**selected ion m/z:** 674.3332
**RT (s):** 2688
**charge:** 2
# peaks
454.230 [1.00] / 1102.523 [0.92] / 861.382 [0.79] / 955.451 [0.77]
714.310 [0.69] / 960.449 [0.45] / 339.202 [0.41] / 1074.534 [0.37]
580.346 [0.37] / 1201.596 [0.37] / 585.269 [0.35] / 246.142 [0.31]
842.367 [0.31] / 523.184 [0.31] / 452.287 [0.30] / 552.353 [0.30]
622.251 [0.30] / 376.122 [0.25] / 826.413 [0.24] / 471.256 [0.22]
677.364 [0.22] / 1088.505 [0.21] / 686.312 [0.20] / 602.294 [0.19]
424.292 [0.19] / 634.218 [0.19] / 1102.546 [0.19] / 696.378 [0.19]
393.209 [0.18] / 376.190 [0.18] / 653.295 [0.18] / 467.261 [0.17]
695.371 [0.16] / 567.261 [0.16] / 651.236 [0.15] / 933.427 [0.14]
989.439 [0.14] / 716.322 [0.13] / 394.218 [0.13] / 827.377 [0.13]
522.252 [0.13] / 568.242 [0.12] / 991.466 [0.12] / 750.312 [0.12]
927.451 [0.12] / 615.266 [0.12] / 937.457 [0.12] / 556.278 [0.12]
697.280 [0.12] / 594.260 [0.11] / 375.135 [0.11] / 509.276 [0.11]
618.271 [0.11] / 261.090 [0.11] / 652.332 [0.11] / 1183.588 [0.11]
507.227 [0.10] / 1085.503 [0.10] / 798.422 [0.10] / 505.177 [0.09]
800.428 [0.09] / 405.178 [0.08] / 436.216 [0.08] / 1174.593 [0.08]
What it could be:
- AGLPLQDMEFVQ | 0.99
Share of listed intensity explained: 59% | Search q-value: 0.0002 | Neutral mass: 1346.652 Da | Cleavage: one end was not made by the enzyme | Stretches of unproven order: A1-P4
Annotation: 246.142 y2+ | 339.202 b4+ | 375.135 internal-QDM | 376.190 y3-NH3+ | 393.209 y3+ | 424.292 a5+ | 452.287 b5+ | 454.230 internal-PLQD | 507.227 internal-MEFV | 522.252 y4+ | 523.184 internal-DMEF | 552.353 a6+ | 580.346 b6+ | 585.269 internal-PLQDM | 653.295 y5+ | 677.364 b7-H2O+ | 695.371 b7+ | 714.310 internal-PLQDME | 750.312 y6-H2O+ | 798.422 a8+ | 826.413 b8+ | 955.451 b9+ | 991.466 y8-H2O+ | 1074.534 a10+ | 1085.503 b10-NH3+ | 1088.505 y9-H2O+ | 1102.523 b10+ | 1183.588 b11-H2O+ | 1201.596 b11+

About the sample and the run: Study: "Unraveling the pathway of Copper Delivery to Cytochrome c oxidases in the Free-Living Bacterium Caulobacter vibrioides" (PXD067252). Species: Caulobacter vibrioides NA1000. Experimental condition: strain: NA1000; material: whole cells. Proteins were subjected to digestion with trypsin. Source instrument: timsTOF Pro.